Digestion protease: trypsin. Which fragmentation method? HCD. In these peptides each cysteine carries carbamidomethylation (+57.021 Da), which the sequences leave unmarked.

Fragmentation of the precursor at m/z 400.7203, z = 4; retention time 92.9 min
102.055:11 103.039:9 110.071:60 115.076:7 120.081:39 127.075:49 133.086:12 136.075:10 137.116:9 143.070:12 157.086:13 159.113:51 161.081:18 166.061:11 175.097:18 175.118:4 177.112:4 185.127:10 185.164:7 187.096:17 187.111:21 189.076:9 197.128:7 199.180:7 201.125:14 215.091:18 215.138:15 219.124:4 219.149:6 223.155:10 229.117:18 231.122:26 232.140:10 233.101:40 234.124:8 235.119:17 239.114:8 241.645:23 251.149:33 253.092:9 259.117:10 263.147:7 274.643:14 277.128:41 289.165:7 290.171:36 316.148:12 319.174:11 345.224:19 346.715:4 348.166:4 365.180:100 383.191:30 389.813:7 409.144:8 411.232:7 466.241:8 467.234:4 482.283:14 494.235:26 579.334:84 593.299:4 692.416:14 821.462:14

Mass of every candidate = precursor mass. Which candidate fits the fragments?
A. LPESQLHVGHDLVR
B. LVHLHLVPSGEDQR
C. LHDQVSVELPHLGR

Chosen: C (LHDQVSVELPHLGR).

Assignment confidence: 99%
Peak labels: 579.334 [y5]; 110.071 [immonium H]; 290.171 [y5^2+]; 251.149 [b2]; 494.235 [b4]; 241.645 [y4^2+]; 345.224 [y3]; 821.462 [y7]; 692.416 [y6]; 482.283 [y4]; 316.148 [SVE internal]; 102.055 [immonium E]; 232.140 [y2]; 223.155 [a2]; 466.241 [a4]; 411.232 [y7^2+]; 175.118 [y1]; 593.299 [b5]; 346.715 [y6^2+]; 348.166 [b3-H2O]